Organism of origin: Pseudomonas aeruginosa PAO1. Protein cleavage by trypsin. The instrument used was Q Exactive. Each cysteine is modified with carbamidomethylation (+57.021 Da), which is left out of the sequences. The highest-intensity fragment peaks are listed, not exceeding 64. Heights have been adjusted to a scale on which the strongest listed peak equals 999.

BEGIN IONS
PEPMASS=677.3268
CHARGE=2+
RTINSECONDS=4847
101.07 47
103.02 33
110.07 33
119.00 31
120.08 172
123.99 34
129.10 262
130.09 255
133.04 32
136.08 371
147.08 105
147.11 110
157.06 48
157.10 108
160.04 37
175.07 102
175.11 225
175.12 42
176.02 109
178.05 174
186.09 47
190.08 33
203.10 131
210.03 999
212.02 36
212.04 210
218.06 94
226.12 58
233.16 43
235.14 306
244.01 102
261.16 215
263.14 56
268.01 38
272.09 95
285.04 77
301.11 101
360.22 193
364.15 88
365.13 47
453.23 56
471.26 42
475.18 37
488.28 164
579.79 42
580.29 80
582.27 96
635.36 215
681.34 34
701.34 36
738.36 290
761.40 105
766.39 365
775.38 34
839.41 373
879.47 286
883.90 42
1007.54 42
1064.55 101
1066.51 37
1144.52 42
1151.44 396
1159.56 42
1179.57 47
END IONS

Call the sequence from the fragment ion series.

A precursor at m/z 677.3268 with charge 2+ means a neutral mass of 1352.639 Da.

In the y series, reading runs from the C-terminus and begins at water plus a proton (19.018):
y1 147.11: +128.09 = K
y2 261.16: +114.05 = N
y3 360.22: +99.06 = V
y4 488.28: +128.06 = Q
y5 635.36: +147.08 = F
y6 766.39: +131.03 = M
y7 879.47: +113.08 = L/I
y8 1007.54: +128.07 = Q
y9 1064.55: +57.01 = G
y10 1179.57: +115.02 = D
Mass difference, last y ion to MH+: 174.08 = possibly S + S

b ladder, starting at 1.007 for a proton, read from the N-terminus:
b2 175.07: +174.06 = possibly S + S
b(n) 475.18: +300.11 = possibly H + Y, or N + W

So far the sequence reads (174.06 Da)DGQLMFQVNK, with masses in place of the unread parts. I and L are not distinguished.

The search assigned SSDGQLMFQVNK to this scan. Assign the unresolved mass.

SS weighs 174.064, for the gap of 174.06.
The peptide's calculated mass is 1352.639 Da.

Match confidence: firm, 99%
Fragment annotation: 101.07 -> immonium Q; 120.08 -> immonium F; 129.10 -> y1-H2O; 130.09 -> y1-NH3; 147.08 -> a2; 147.11 -> y1; 157.06 -> b2-H2O; 175.07 -> b2; 261.16 -> y2; 272.09 -> b3-H2O; 301.11 -> int DGQ; 360.22 -> y3; 471.26 -> y4-NH3; 475.18 -> b5; 488.28 -> y4; 635.36 -> y5; 766.39 -> y6; 879.47 -> y7; 1007.54 -> y8; 1064.55 -> y9; 1179.57 -> y10